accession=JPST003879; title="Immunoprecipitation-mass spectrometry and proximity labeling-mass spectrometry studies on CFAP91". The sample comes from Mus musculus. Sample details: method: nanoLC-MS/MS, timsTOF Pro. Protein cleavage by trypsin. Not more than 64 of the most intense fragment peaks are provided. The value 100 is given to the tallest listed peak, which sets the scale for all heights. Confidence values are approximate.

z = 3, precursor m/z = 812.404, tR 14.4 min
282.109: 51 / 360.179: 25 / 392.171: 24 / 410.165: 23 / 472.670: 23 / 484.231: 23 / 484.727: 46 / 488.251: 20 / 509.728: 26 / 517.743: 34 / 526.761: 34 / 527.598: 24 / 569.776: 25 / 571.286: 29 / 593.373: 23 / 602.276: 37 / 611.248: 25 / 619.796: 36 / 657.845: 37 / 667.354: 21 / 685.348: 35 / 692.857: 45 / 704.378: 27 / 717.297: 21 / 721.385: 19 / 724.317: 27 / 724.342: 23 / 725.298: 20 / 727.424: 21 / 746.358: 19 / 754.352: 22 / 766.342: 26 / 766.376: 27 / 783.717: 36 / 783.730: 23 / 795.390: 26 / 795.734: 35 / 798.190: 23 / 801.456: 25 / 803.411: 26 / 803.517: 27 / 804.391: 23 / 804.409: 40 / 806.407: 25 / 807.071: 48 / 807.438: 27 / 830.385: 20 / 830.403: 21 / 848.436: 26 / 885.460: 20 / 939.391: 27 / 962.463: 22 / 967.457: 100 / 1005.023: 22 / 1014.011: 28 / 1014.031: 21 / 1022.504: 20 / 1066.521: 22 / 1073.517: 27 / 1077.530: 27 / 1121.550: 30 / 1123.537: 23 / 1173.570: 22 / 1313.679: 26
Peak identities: y(7) at 830.40, y(8) at 967.46, y(8)++ at 484.23, y(9) at 1066.52, y(10) at 1123.54, y(19)++ at 1077.53, b(5) at 611.25, b(6) at 724.34, b(9)++ at 526.76, b(12)++ at 685.35, b(14)++ at 803.41, y(18)-NH3++ at 1005.02, b(3)-H2O at 392.17, b(19)-H2O++ at 1073.52, parent-H2O+++ at 806.41
Leading candidate: [+57.0215]-SHQNSIQSLLFGVHLDSNEPR
How sure: less likely, 20%
Close rivals: SH[+57.0215]QNSIQSLLFGVHLDSNEPR - less likely, 15%; other - more likely than not, 65%
Too few site-determining ions to place the modification firmly.